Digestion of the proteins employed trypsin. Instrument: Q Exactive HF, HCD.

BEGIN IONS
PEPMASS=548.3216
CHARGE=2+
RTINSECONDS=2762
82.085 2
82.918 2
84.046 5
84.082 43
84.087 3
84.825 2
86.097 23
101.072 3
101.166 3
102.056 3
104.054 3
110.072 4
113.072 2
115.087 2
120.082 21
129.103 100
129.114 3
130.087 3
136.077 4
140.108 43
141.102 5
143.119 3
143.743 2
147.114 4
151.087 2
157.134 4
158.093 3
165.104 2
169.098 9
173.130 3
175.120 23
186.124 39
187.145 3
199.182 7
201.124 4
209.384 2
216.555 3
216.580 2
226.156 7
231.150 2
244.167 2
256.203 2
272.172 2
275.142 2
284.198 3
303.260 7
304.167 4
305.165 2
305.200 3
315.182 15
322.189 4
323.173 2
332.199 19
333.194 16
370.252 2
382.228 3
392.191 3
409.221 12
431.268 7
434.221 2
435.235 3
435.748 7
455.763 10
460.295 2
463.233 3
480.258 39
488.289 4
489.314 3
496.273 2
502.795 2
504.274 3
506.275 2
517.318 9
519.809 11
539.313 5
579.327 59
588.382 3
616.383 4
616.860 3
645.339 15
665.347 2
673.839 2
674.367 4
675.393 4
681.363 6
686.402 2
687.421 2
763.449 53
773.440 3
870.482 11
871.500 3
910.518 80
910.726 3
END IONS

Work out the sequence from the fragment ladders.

The precursor ion (m/z 548.3216, charge 2+) has a neutral mass of 1094.629 Da.

From a start of water plus a proton (19.018), the y ions read from the C-terminal end:
y1 175.120: +156.102 = R
y2 322.189: +147.069 = F
y3 409.221: +87.032 = S
y4 480.258: +71.037 = A
y5 579.327: +99.069 = V
y? 763.449: +184.122 = a gap (could be A + L/I, in either order)
y? 910.518: +147.069 = F
Remaining mass between the last y ion and MH+: 185.12 = a gap (could be G + K, in either order)

b-ion ladder, read starting at the N-terminus, from a single proton (1.007):
b2 186.124: +185.117 = a gap (could be G + K, in either order)
b3 333.194: +147.070 = F
b? 517.318: +184.124 = a gap (could be A + L/I, in either order)
b? 616.383: +99.065 = V
b? 687.421: +71.038 = A
Difference between MH+ less water and the last b ion: 390.20 = a stretch of undetermined residues

The steps fix <185.117>F<184.124>VASFR, where a mass stands for residues that they leave open.

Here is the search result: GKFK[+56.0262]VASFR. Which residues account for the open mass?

185.117: GK, 185.116 by calculation
184.124: K[+56.0262], 184.121 by calculation
Whole peptide: calculated 1094.624 Da, measured 1094.629.

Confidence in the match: 90%
Identified fragments:
84.08 → immonium K-NH3
120.08 → immonium F
129.11 → immonium R
158.09 → y1-NH3
169.10 → b2-NH3
175.12 → y1
186.12 → b2
256.20 → int. K[+56.0262]V-CO
284.20 → int. K[+56.0262]V
305.17 → y2-NH3
305.20 → a3
315.18 → b3-H2O
322.19 → y2
332.20 → int. FK[+56.0262]
333.19 → b3
382.23 → y6++
392.19 → y3-NH3
409.22 → y3
431.27 → int. FK[+56.0262]V
455.76 → y7++
460.30 → int. KFK[+56.0262]
463.23 → y4-NH3
480.26 → y4
517.32 → b4
519.81 → y8++
539.31 → precursor-H2O++
579.33 → y5
616.38 → b5
687.42 → b6
763.45 → y6
910.52 → y7